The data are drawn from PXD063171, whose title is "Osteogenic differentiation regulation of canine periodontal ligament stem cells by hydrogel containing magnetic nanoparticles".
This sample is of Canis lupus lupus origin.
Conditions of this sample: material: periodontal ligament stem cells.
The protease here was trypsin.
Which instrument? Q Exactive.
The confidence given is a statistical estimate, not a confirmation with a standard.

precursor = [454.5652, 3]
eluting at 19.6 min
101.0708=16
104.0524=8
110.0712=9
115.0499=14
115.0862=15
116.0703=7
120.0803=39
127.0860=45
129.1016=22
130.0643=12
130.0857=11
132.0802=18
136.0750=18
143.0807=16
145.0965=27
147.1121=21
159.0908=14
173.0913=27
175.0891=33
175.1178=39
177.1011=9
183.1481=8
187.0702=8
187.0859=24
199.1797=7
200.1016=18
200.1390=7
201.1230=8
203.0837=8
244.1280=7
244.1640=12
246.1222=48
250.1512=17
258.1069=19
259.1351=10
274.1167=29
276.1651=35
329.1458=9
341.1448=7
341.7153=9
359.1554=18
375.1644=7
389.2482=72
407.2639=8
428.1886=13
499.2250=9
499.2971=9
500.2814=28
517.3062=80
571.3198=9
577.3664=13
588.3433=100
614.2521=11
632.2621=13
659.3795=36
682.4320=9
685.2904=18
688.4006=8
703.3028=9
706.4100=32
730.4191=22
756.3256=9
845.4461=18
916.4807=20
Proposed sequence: SWTAADAAAQITR
Conf.: near certain
Other contenders: none in contention
Chemical formula: C58H92N18O20 | Calculated mass: 1360.6735 Da | Precursor error: +0.2 ppm | Bond coverage: 11 of 12 | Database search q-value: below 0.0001 | Precursor neutral mass: 1360.674 Da | Residues whose order the peaks leave open: S1-W2
What each peak is:
101.0708=16 (immonium Q)
104.0524=8 (unknown)
110.0712=9 (unknown)
115.0499=14 (unknown)
115.0862=15 (internal AA-CO)
116.0703=7 (unknown)
120.0803=39 (unknown)
127.0860=45 (unknown)
129.1016=22 (unknown)
130.0643=12 (unknown)
130.0857=11 (unknown)
132.0802=18 (unknown)
136.0750=18 (unknown)
143.0807=16 (internal AA)
145.0965=27 (internal TA-CO)
147.1121=21 (unknown)
159.0908=14 (immonium W)
173.0913=27 (internal TA)
175.0891=33 (unknown)
175.1178=39 (y1)
177.1011=9 (unknown)
183.1481=8 (unknown)
187.0702=8 (internal AD)
187.0859=24 (unknown)
199.1797=7 (unknown)
200.1016=18 (internal AQ)
200.1390=7 (unknown)
201.1230=8 (unknown)
203.0837=8 (unknown)
244.1280=7 (internal TAA)
244.1640=12 (unknown)
246.1222=48 (a2)
250.1512=17 (y4-H2O++)
258.1069=19 (internal AAD)
259.1351=10 (unknown)
274.1167=29 (b2)
276.1651=35 (y2)
329.1458=9 (internal AADA)
341.1448=7 (unknown)
341.7153=9 (unknown)
359.1554=18 (internal TAAD)
375.1644=7 (b3)
389.2482=72 (y3)
407.2639=8 (unknown)
428.1886=13 (b4-H2O)
499.2250=9 (b5-H2O)
499.2971=9 (y4-H2O)
500.2814=28 (y4-NH3)
517.3062=80 (y4)
571.3198=9 (y5-NH3)
577.3664=13 (unknown)
588.3433=100 (y5)
614.2521=11 (b6-H2O)
632.2621=13 (b6)
659.3795=36 (y6)
682.4320=9 (unknown)
685.2904=18 (b7-H2O)
688.4006=8 (unknown)
703.3028=9 (b7)
706.4100=32 (unknown)
730.4191=22 (y7)
756.3256=9 (b8-H2O)
845.4461=18 (y8)
916.4807=20 (y9)